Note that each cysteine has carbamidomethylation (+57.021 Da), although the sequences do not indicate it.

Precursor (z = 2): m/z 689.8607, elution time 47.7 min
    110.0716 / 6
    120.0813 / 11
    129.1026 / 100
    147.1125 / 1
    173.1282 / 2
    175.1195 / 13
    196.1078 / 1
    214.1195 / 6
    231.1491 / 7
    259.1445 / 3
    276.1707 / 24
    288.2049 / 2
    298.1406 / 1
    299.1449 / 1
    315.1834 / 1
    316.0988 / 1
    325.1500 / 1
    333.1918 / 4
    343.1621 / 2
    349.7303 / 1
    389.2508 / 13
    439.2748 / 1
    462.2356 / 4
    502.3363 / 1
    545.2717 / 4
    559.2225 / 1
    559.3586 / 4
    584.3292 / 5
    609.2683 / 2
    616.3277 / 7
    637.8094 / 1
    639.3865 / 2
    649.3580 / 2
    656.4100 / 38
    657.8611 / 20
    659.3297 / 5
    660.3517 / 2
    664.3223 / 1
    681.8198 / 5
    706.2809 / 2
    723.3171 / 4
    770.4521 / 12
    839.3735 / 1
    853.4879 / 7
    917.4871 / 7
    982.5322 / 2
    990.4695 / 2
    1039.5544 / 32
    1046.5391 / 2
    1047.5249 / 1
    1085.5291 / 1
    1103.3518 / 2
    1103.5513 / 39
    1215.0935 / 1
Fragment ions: y10+ = 1103.5513 | y6+ = 656.4100 | y10-CH4SO+ = 1039.5544 | b2+ = 276.1707 | p-CH4SO++ = 657.8611 | y3+ = 389.2508 | y1+ = 175.1195 | y7+ = 770.4521 | imm F = 120.0813 | y8-CH4SO+ = 853.4879 | y8+ = 917.4871 | y11++ = 616.3277 | y11-CH4SO++ = 584.3292 | b3+ = 333.1918 | y5+ = 559.3586 | b5-CH4SO+ = 545.2717 | b6+ = 723.3171 | b4+ = 462.2356 | b2-NH3+ = 259.1445 | y2+ = 288.2049 | b6-NH3+ = 706.2809 | y9-CH4SO+ = 982.5322 | y9+ = 1046.5391 | b9+ = 990.4695 | b5+ = 609.2683 | y6-NH3+ = 639.3865 | y4+ = 502.3363 | b3-H2O+ = 315.1834
Proposed sequence: FKGEM(+15.99)NPGITLR (very strong, 99%)
Mods: oxidation on M5
Molecular formula: C60H99N17O18S
Bond coverage: 11 of 11
Protein's organism: Helicobacter pylori
Precursor neutral mass: 1377.707 Da

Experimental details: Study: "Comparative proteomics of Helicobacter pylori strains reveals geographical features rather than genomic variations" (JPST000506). Recorded for this sample: organism: Helicobacter pylori. Digestion protease: trypsin.